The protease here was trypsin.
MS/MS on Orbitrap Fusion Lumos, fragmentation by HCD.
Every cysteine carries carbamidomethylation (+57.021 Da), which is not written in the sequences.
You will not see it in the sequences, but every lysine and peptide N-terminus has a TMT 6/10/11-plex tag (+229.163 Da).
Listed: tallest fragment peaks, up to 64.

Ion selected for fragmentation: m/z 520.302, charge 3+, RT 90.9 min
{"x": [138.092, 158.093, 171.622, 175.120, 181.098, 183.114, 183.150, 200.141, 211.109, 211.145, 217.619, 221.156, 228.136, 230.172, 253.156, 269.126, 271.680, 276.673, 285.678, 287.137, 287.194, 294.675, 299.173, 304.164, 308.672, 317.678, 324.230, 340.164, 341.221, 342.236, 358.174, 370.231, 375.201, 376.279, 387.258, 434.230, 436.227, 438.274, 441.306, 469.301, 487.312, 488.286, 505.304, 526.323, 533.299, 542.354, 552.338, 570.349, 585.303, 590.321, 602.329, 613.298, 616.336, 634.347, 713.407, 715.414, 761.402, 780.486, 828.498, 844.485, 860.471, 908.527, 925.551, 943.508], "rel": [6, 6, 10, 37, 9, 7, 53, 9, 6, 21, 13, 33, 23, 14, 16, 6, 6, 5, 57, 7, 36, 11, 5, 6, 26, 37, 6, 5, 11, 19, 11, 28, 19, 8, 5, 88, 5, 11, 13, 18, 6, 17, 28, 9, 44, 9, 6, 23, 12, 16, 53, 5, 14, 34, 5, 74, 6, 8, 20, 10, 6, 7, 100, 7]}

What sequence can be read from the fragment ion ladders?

Precursor m/z 520.302 at 3+ works out to 1557.884 Da neutral mass.

From the C-terminus, the y series, with water plus one proton (19.018) as its origin:
y1 175.120: +156.102 = R
y2 304.164: +129.044 = E
y3 375.201: +71.037 = A
y4 488.286: +113.085 = L/I
y5 602.329: +114.043 = N
y6 715.414: +113.085 = L/I
y7 828.498: +113.084 = L/I
y8 925.551: +97.053 = P
Gap from the last y ion to MH+: 633.34 = a gap, not read here

We read the b series from the N-terminus, starting from a proton (1.007):
b1 287.194: +286.187 = G with the terminal +229.16
b2 434.230: +147.036 = M(+15.99)
b3 533.299: +99.069 = V
b4 634.347: +101.048 = T
b6 844.485: +210.138 = tentatively L/I + P, order unknown

The assignment is GM[Oxidation]VTPIINLAER, and calculation gives its mass as 1557.875 Da. These steps cannot tell L from I.

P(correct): 0.99
Peak labels: 175.120 y1; 304.164 y2; 375.201 y3; 488.286 y4; 602.329 y5; 715.414 y6; 828.498 y7; 925.551 y8; 287.194 b1; 434.230 b2; 533.299 b3; 634.347 b4; 844.485 b6; 158.093 y1-NH3; 287.137 y2-NH3; 358.174 y3-NH3; 585.303 y5-NH3; 908.527 y8-NH3; 370.231 b2-CH4SO; 469.301 b3-CH4SO; 570.349 b4-CH4SO; 616.336 b4-H2O; 780.486 b6-CH4SO; 505.304 a3; 183.150 internal PI-CO; 200.141 internal IN-CO; 211.145 internal PI; 228.136 internal IN; 299.173 internal NLA; 324.230 internal PII; 341.221 internal IIN; 438.274 internal PIIN; 230.172 intact tag